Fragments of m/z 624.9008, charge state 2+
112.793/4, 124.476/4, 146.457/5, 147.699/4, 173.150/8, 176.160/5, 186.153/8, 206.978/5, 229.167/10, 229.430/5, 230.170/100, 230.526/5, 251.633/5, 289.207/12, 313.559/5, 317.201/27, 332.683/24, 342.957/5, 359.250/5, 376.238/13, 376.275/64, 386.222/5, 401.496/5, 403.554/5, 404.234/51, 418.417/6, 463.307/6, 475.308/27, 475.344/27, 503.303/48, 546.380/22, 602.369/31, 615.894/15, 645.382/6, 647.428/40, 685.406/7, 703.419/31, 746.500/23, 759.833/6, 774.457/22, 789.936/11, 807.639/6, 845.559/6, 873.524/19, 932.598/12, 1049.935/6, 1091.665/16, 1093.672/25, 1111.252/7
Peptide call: (+229.16)-SSVVTAVK(+229.16) (99%)
PTMs: a TMT 6/10/11-plex tag on the N-terminus and a TMT 6/10/11-plex tag on K8 | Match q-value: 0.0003 | Species: Oryctolagus cuniculus
Interpreted peaks:
230.170: cleaved tag
289.207: a(1)
317.201: b(1)
359.250: y(1)-NH3
376.238: a(2)
376.275: y(1)
386.222: b(2)-H2O
404.234: b(2)
475.308: a(3)
475.344: y(2)
503.303: b(3)
546.380: y(3)
602.369: b(4)
615.894: parent-H2O++
647.428: y(4)
685.406: b(5)-H2O
703.419: b(5)
746.500: y(5)
774.457: b(6)
845.559: y(6)
873.524: b(7)
932.598: y(7)

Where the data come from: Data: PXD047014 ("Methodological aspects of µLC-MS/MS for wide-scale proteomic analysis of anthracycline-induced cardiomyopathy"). Species sampled: Oryctolagus cuniculus. Experimental condition: strain: New Zealand White; material: left ventricular myocardium; tmt channels: daunorubicin-treated and saline control, 3 animals each. The proteins underwent trypsin digestion. Spectra were acquired by HCD fragmentation; the instrument was Q Exactive.